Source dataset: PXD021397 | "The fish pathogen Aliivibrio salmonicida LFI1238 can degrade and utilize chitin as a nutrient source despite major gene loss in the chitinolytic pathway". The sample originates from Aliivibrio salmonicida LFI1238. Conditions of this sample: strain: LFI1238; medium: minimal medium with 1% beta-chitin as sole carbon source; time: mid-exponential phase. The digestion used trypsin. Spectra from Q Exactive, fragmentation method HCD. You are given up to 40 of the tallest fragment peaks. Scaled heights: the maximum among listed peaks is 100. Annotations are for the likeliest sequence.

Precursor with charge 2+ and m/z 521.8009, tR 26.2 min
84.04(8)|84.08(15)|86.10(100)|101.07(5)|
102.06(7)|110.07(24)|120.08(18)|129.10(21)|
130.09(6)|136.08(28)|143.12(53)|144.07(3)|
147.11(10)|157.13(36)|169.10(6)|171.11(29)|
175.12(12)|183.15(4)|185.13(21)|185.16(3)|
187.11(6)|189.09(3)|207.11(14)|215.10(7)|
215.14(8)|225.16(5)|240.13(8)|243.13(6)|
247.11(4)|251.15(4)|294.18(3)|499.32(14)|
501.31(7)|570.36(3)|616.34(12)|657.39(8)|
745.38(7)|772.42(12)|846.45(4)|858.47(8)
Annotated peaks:
immonium L/I	86.10
a2	157.13
b2	185.13
y6	616.34
y1	175.12
immonium E-H2O	84.04
y8	858.47
y5	501.31
y7	745.38
immonium E	102.06
ID: AILEDGGVIR 90% or GLVDSAPAALK via the M+1 peak 5%
The fragments do not clearly separate these candidates.
Modifications: none; Molecular formula: C45H79N13O15; Monoisotopic mass: 1041.5819 Da; Error: +5.2 ppm; Matched intensity: 39%; Backbone bonds with an ion: 5 of 9; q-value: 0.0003; Taxon: Aliivibrio salmonicida; Measured neutral mass: 1041.587 Da; Stretches of unproven order: A1-I2, G6-I9